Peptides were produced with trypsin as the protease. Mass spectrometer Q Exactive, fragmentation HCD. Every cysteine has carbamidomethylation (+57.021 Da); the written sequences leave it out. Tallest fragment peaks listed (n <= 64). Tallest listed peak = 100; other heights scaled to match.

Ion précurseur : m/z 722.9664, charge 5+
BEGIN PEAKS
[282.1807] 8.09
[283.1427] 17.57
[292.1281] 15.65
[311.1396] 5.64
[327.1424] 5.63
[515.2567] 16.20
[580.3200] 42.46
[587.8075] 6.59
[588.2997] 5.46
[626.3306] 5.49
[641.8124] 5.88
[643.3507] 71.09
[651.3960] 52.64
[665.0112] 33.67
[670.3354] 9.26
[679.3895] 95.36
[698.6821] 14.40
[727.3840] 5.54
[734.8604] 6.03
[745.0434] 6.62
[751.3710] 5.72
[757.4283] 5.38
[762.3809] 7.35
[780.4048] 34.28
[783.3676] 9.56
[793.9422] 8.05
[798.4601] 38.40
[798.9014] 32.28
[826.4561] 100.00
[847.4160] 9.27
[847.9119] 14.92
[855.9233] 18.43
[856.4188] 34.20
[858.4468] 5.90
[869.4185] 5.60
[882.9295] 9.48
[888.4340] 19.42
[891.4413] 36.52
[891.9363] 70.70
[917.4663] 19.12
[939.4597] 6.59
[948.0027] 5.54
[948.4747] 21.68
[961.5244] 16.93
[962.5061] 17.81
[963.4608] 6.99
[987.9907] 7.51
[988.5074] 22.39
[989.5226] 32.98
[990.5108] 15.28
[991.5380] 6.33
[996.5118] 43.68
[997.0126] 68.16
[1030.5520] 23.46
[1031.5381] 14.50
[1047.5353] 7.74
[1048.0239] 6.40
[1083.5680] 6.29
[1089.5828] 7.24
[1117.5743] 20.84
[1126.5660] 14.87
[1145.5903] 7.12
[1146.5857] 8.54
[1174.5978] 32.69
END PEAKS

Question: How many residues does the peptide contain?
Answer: Number of residues: 34.

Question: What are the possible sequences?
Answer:
* RTPPAGVFYQGWSATPIANGSLGHDIHHPRGDAK (prob. 99%)

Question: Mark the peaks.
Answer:
y6+ 643.35
y7+ +H 780.40
y8+ +H 917.47
y9+ +I 1030.55
y10+ +D 1145.59
y11++ +H 641.81
y12++ +G 670.34
y15++ +GSL 798.90
y16++ +N 855.92
y17++ +A 891.44
y19++ +PI 996.51
b6+ 580.32
b7+ +V 679.39
b8+ +F 826.46
b9+ +Y 989.52
b10+ +Q 1117.57
b11+ +G 1174.60
b11++ 587.81
y6-NH3+ 626.33
y16-NH3++ 847.42
y17-NH3++ 882.93
y18-NH3++ 939.46
y19-NH3++ 987.99
b14-NH3++ 751.37
a7+ 651.40
a8+ 798.46
a9+ 961.52
a10+ 1089.58
internal PIA 282.18
internal FY-CO 283.14
internal YQ 292.13
internal FY 311.14
y16-NH3++ 13C 847.91
y16++ 13C 856.42
y17++ 13C 891.94
y19++ 13C 997.01
y10+ 13C 1146.59

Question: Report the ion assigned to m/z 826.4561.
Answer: It is b8+ at m/z 826.4561: the first 8 residues (RTPPAGVF), charge 1+.